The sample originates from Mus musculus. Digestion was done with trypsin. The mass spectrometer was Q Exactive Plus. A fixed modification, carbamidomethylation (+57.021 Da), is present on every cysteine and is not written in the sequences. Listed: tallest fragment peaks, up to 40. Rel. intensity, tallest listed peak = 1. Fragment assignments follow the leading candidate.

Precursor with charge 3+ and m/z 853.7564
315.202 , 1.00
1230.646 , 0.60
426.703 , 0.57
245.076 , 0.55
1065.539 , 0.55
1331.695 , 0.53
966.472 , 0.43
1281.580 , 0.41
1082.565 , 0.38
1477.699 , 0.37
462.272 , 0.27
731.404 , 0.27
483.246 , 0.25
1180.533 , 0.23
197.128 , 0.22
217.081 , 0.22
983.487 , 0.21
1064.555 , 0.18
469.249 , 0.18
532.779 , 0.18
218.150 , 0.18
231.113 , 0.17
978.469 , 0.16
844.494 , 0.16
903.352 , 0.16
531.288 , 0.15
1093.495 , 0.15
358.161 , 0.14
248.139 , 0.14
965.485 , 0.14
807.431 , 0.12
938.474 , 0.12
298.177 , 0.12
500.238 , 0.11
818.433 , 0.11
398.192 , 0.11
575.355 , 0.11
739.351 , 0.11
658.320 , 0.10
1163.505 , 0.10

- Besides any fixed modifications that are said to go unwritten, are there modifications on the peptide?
  Nope.

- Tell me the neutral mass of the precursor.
  2558.247 Da, where the mass equals 3 times (m/z − 1.00728).

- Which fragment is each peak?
  y2 (218.150) | y3 (315.202) | y4 (462.272) | y5 (575.355) | y7 (818.433) | y8 (978.469) | y9 (1093.495) | y10 (1180.533) | y11 (1281.580) | y13 (1477.699) | y13^2+ (739.351) | b9 (983.487) | b10 (1082.565) | y3-17 (298.177) | y10-17 (1163.505) | b6-18 (658.320) | b7-18^2+ (398.192) | b8-18^2+ (426.703) | b9-18 (965.485) | b9-17 (966.472) | b9-18^2+ (483.246) | b10-18 (1064.555) | b10-17 (1065.539) | b10-18^2+ (532.779) | a2 (248.139) | internal-VP (197.128) | internal-PVTSD (500.238)

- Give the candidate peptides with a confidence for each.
  QFASLEHGIVPVTSDCQDLFPAK - 0.99

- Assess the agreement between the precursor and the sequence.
  The expected m/z is 853.7565, making the error -0.1 ppm.

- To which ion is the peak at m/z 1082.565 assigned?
  The signal at m/z 1082.565 is annotated b10: the first 10 residues (QFASLEHGIV), charge 1+.

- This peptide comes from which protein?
  THO complex subunit 5 homolog (Thoc5, Q8BKT7), residues 492 to 514.

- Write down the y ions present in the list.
  y2, y3, y4, y5, y7, y8, y9, y10, y11 and y13.